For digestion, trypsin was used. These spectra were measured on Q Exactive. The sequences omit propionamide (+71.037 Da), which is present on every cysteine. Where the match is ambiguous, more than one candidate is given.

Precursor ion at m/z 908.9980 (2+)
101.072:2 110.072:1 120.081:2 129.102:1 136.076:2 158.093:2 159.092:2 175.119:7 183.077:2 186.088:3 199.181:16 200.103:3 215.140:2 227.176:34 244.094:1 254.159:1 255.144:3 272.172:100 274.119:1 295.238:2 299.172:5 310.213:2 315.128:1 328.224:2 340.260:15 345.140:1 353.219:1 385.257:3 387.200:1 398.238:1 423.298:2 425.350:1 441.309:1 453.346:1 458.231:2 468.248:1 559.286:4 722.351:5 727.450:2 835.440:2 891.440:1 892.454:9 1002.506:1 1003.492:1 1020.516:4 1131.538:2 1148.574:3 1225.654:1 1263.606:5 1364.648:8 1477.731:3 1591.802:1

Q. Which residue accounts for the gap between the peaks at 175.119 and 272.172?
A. The two peaks differ by 97.053; this matches proline (P), residue mass 97.053.

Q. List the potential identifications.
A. {"LLLLTDQQGLYTADPR": "99%"}

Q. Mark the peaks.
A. 101.072 [imm. Q]; 136.076 [imm. Y]; 158.093 [y1-17]; 175.119 [y1]; 186.088 [int QG]; 199.181 [a2]; 215.140 [int LT]; 227.176 [b2]; 244.094 [int DQ]; 255.144 [y2-17]; 272.172 [y2]; 299.172 [int QGL]; 310.213 [int LLT-18]; 328.224 [int LLT]; 340.260 [b3]; 345.140 [int TDQ]; 387.200 [y3]; 425.350 [a4]; 441.309 [int LLLT]; 453.346 [b4]; 559.286 [y5]; 722.351 [y6]; 835.440 [y7]; 892.454 [y8]; 1002.506 [y9-18]; 1003.492 [y9-17]; 1020.516 [y9]; 1131.538 [y10-17]; 1148.574 [y10]; 1263.606 [y11]; 1364.648 [y12]; 1477.731 [y13]

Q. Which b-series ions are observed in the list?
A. b2, b3 and b4.